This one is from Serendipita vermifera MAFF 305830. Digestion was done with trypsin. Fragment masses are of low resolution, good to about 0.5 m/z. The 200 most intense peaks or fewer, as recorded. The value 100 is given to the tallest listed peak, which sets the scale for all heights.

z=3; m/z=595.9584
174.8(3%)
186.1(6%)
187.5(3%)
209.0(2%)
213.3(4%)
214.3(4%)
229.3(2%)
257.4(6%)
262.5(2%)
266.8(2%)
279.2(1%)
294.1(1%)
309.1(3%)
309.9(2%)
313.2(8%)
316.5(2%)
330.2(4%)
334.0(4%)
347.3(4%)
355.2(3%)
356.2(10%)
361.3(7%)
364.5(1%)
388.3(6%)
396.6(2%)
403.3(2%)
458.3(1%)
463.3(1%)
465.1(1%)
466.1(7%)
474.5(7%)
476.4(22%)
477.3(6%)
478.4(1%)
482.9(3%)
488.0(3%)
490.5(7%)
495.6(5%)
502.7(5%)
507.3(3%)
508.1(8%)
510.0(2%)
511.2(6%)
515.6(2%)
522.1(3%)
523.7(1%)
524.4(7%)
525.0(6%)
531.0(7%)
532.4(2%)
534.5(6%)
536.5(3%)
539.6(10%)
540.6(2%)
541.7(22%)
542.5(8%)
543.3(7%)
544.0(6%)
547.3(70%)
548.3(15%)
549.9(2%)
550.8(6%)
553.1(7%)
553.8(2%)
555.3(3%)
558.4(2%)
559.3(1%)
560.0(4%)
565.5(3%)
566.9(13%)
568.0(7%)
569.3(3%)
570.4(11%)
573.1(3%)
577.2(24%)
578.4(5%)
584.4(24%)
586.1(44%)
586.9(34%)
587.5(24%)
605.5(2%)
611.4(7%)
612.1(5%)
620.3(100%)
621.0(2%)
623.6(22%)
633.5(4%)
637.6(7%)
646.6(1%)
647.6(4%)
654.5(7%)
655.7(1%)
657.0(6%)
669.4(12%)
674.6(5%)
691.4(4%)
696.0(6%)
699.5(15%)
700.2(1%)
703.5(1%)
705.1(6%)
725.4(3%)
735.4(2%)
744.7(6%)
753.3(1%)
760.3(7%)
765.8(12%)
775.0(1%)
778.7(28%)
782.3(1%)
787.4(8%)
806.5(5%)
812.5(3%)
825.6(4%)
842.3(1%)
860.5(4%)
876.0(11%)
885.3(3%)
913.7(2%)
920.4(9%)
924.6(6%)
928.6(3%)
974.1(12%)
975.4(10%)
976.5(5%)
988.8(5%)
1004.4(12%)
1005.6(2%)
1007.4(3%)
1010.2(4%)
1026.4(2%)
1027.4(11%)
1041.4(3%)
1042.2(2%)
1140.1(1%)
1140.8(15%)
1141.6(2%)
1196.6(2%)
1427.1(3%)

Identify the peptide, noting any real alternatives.
LVDNVLQEDNVADGER
Match probability: 0.99
Other possibilities: none

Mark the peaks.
[(213.3, "b2"), (361.3, "y3"), (476.4, "y4"), (477.3, "y4 iso1"), (541.7, "b5"), (542.5, "b5 iso1"), (547.3, "y5"), (548.3, "y5 iso1"), (566.9, "y10++"), (620.3, "b11++"), (623.6, "y11++"), (654.5, "b6"), (778.7, "y14-H2O++"), (787.4, "y14++"), (1004.4, "y9"), (1140.8, "b10"), (1141.6, "b10 iso1")]

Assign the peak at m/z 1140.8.
m/z 1140.8 = b10; the first 10 residues (LVDNVLQEDN), charge 1+.

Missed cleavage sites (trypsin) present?
No missed cleavages.